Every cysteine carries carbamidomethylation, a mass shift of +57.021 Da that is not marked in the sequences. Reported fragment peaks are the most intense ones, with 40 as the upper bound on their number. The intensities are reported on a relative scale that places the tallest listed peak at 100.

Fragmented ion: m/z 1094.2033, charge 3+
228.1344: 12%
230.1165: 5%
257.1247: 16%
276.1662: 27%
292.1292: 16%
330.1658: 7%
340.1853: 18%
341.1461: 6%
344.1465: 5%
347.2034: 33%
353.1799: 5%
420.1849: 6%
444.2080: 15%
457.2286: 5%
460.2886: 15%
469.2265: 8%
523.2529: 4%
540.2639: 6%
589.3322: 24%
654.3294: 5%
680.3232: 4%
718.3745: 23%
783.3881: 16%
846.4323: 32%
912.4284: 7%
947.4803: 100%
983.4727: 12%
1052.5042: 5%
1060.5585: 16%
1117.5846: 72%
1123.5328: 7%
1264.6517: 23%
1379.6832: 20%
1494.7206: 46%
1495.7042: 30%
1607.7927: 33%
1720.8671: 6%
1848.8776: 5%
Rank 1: SELNPLEEASAYQQLLDDFGITQEELATR (almost certain)
Modifications: none; Calculated monoisotopic mass: 3279.5783 Da; Mass error: +3.0 ppm; Cleavages seen: 19 of 28; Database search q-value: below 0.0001; Residues the ladder does not order: S1-L3, P5-E7, S10-Q14, T28-R29
Assigned peaks: 228.1344 (int(LN)); 257.1247 (int(QQ)); 276.1662 (y_2); 292.1292 (int(YQ)); 330.1658 (b_3); 340.1853 (int(PLE)); 344.1465 (int(LDD)); 347.2034 (y_3); 420.1849 (int(YQQ)); 444.2080 (b_4); 457.2286 (int(LLDD)); 460.2886 (y_4); 469.2265 (int(PLEE)); 523.2529 (b_5-H2O); 540.2639 (int(PLEEA)); 589.3322 (y_5); 718.3745 (y_6); 783.3881 (b_7); 846.4323 (y_7); 912.4284 (b_8); 947.4803 (y_8); 983.4727 (b_9); 1060.5585 (y_9); 1117.5846 (y_10); 1123.5328 (b_11-H2O); 1264.6517 (y_11); 1379.6832 (y_12); 1494.7206 (y_13); 1607.7927 (y_14); 1720.8671 (y_15)

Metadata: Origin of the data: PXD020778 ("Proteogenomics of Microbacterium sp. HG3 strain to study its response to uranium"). Sample species: Microbacterium sp. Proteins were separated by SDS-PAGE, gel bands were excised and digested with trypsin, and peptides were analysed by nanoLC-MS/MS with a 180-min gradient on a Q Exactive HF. Conditions of this sample: strain: HG3. The proteins were cleaved with trypsin. Instrument = Q Exactive HF.